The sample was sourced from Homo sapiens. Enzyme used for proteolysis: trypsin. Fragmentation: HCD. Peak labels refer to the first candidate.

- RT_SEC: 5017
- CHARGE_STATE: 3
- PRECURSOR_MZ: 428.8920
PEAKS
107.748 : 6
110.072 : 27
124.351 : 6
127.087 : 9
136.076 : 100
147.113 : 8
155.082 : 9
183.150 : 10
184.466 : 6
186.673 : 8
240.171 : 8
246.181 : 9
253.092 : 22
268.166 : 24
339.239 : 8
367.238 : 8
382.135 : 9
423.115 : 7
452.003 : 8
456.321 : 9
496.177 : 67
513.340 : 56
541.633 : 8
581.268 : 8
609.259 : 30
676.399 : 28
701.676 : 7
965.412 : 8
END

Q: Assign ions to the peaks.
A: 110.072: Imm-H; 127.087: internal GP-28; 136.076: Imm-Y; 147.113: y1; 155.082: internal GP; 246.181: y2; 253.092: b2; 268.166: internal GPI; 382.135: b3; 456.321: y4; 496.177: b4; 513.340: y5; 581.268: a5; 609.259: b5; 676.399: y6

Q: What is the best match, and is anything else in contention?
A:
1. HDENLYGPIVK (0.99)

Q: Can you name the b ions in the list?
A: b2, b3, b4 and b5.

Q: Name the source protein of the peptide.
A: Protein O-glucosyltransferase 2 (POGLUT2, Q6UW63), residues 342 to 352.

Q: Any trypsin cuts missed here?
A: No site was missed.